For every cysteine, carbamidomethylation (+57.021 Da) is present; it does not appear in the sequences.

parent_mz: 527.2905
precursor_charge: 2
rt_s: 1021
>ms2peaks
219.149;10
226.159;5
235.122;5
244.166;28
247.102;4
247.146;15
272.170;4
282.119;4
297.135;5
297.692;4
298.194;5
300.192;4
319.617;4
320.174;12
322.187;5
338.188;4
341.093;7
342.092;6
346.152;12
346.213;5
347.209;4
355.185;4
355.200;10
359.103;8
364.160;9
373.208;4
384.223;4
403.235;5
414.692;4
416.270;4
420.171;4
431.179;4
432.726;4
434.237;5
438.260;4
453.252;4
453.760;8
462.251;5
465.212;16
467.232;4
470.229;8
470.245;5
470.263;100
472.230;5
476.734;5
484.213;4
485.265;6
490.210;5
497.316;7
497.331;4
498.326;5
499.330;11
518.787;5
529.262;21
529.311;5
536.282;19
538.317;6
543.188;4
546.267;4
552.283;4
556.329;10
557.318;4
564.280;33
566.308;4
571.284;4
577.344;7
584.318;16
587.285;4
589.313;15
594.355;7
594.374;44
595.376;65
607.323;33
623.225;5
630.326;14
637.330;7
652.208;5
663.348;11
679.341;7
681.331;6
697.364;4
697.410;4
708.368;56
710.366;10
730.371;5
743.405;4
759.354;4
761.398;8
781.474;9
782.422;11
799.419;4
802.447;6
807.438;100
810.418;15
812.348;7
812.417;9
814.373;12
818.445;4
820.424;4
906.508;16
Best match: FVVTHPEPK
Posterior probability: 99%
Mods: none
Molecular formula: C50H76N12O13
Calculated mass: 1052.5655 Da
Bonds covered: 7 of 8
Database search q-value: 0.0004
Precursor neutral mass: 1052.566 Da
Order taken from the database: P8-K9
Peak identities:
807.44	y7
470.26	y4
708.37	y6
607.32	y5
244.17	y2
906.51	y8
584.32	b5
465.21	int. THPE
589.31	y5-H2O
247.15	b2
810.42	b7
346.15	int. HPE-H2O
782.42	a7
219.15	a2
556.33	a5
355.20	y3-H2O
364.16	int. HPE
453.76	y8²⁺
235.12	int. HP
346.21	b3
373.21	y3
300.19	int. VVT
566.31	b5-H2O

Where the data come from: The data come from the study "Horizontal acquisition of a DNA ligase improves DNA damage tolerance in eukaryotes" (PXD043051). Species: Adineta vaga. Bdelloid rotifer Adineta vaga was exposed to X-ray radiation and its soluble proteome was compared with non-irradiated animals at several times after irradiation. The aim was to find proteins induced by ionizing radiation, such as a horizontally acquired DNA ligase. The sample: material: whole animal soluble protein extract. Digestion was done with trypsin. The peptides were measured on timsTOF Pro.